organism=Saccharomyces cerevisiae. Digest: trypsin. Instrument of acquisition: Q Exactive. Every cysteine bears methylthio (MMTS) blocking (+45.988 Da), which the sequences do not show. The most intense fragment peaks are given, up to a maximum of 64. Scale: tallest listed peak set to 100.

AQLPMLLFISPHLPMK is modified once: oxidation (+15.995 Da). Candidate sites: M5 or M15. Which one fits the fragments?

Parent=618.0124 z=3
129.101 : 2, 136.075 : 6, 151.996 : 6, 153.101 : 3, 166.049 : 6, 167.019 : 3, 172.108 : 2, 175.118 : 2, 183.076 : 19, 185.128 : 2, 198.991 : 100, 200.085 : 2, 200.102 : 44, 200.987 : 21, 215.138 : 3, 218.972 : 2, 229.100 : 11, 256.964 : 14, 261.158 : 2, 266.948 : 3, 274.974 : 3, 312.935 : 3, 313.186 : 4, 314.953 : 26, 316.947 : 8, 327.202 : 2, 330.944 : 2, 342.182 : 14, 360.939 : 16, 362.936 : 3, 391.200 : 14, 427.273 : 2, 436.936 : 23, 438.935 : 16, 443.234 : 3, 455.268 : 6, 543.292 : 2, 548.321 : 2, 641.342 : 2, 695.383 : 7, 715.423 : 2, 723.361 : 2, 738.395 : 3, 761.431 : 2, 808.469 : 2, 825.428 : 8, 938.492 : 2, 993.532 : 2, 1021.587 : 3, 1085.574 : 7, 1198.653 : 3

The observation of y3 at 391.200, y7 at 825.428 and y9 at 1085.574 is consistent with M15 and inconsistent with M5. Answer: M15 (AQLPMLLFISPHLPM(ox)K).

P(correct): 0.99
Peak labels:
ion	m/z
y3	391.200
y5	641.342
y6	738.395
y7	825.428
y9	1085.574
y9(2+)	543.292
y10	1198.653
b2	200.102
b3	313.186
y1-H2O	129.101
y3-CH4SO	327.202
y7-CH4SO	761.431
b2-NH3	183.076
a2	172.108
internal LPM	342.182
internal LPML	455.268
internal PMLLFI	715.423